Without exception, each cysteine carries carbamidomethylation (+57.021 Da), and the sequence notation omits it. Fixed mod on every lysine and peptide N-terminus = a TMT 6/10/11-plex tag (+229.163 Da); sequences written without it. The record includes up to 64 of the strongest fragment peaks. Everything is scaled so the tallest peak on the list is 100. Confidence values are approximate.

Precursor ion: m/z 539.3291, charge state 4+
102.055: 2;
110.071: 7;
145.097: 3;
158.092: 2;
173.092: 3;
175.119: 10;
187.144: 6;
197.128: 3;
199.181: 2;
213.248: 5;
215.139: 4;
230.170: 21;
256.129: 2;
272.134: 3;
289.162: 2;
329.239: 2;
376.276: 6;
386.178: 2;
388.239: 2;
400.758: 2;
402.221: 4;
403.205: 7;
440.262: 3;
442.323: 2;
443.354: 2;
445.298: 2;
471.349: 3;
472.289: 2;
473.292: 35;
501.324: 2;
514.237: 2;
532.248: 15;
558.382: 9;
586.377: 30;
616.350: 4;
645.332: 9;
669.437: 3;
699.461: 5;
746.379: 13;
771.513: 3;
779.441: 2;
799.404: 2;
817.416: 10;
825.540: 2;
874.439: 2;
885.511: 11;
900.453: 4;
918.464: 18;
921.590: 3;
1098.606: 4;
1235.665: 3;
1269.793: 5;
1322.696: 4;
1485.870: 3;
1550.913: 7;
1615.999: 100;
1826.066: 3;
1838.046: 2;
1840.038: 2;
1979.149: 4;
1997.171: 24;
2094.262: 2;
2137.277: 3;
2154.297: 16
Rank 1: VLLQGKGDSEHKR, fairly high
PTMs: only the fixed ones; Elemental formula: C86[13C]12H167N24[15N]3O26; Matched intensity: 19%; Bond coverage: 5 of 12; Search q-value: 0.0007; From protein: Myosin-9 (MYH9, P35579); Protein positions: 1235-1247; Species: Homo sapiens; Order not fixed by the main ion series: L3-D8, S9-E10, H11-K12
Marked peaks: 102.055 is Imm-E | 110.071 is Imm-H | 158.092 is y1-NH3 | 175.119 is y1 | 230.170 is intact tag | 329.239 is b1 | 442.323 is b2 | 669.437 is y3 | 885.511 is y5 | 1269.793 is b8 | 1485.870 is b10 | 1826.066 is y12 | 2154.297 is prec

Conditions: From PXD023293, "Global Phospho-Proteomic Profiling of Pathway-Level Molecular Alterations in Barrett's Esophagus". The sample derives from Homo sapiens. Sample details: material: esophageal biopsy; multiplexed: Barrett's esophagus, paired adjacent normal and non-Barrett's control biopsies. Protein cleavage by trypsin. Spectrometer: Q Exactive HF-X. Processing: isotope clusters collapsed and converted to charge 1; other peaks left as measured.